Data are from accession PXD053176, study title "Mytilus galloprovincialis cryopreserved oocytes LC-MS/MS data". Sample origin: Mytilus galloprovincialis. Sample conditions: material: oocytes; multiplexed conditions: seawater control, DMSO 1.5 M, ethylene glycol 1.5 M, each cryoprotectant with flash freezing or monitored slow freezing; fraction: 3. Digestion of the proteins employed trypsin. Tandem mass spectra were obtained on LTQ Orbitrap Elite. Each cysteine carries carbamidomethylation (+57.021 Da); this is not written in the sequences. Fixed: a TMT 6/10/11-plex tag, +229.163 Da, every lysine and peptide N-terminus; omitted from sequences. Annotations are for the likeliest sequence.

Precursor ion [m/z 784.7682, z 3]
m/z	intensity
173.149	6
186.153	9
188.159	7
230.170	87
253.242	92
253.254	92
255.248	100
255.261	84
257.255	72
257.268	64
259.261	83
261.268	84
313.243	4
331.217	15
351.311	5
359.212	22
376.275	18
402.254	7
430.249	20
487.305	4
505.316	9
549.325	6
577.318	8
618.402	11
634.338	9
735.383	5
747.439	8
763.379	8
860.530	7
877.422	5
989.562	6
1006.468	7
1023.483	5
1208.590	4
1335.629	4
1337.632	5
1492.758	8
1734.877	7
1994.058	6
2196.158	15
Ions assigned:
tag ion	230.17
a1	331.22
b1	359.21
y1	376.28
a2	402.25
b2	430.25
y2-H2O	487.31
y2	505.32
a3	549.33
b3	577.32
y3	618.40
b4	634.34
a5	735.38
y4	747.44
b5	763.38
y5	860.53
b6	877.42
y6	989.56
b7	1006.47
b9	1492.76
b11	1734.88
y13	1994.06
Call: EAFGENEKELELEK (very strong)
Formula: C96[13C]12H173N20[15N]3O34
Explained intensity: 28%
Bonds covered: 13 of 13
Protein match: Aspartate beta-hydroxylase (MGAL_10B069018, A0A8B6BDF7)
Location: 115-128
Residues whose order the peaks leave open: none